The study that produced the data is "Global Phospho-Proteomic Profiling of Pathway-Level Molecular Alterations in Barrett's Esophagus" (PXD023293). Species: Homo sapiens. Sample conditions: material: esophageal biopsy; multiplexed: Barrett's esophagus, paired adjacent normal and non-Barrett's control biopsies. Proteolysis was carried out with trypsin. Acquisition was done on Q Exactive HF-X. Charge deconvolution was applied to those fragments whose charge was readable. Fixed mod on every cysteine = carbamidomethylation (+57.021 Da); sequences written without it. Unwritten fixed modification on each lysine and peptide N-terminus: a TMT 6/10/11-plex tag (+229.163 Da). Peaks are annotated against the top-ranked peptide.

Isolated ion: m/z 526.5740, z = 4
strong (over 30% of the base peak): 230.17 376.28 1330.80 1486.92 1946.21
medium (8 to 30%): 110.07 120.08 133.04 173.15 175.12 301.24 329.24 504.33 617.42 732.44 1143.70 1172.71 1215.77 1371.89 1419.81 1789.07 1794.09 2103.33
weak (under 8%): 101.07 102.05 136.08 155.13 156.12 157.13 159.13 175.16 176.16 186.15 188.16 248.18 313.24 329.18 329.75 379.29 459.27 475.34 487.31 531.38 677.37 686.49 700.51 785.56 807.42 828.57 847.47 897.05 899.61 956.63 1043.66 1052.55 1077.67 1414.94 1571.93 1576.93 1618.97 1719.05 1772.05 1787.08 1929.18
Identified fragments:
376.28 y1 +K
475.34 y2 +V
700.51 b2 +LK
828.57 b3 +Q
956.63 b4 +Q
1043.66 b5 +S
1172.71 b6 +E
101.07 imm(Q)
102.05 imm(E)
230.17 intact tag
Interpretation: LKQQSELQSQVK (90%)
Calculated mass: 2102.2668 Da
Mass error: +0.1 ppm
Bonds covered: 7 of 11
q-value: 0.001
Source protein: Isoform 2 of Nebulette (NEBL, O76041-2)
Location: 74-85
Organism: Homo sapiens
Measured neutral mass: 2102.267 Da
Residues whose order the peaks leave open: L1-K2, L7-Q10